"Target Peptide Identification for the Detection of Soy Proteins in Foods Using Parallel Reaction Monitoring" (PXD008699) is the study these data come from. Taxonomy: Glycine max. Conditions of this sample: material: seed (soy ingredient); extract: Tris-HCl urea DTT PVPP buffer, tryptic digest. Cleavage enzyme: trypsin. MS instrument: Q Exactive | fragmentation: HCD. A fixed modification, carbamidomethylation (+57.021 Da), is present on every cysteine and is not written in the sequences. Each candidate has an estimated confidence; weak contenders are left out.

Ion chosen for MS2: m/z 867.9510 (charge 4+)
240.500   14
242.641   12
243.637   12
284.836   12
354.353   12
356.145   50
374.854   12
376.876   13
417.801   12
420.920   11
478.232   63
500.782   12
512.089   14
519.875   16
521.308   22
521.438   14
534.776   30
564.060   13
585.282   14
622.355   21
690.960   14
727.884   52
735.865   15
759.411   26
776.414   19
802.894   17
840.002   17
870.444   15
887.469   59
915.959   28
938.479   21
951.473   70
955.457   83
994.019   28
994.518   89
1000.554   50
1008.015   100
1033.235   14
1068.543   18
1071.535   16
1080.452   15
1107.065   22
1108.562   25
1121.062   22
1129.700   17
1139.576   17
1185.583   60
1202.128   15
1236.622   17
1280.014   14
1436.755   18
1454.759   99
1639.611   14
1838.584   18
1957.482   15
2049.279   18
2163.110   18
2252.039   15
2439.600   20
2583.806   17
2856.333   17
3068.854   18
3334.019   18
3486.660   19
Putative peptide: unknown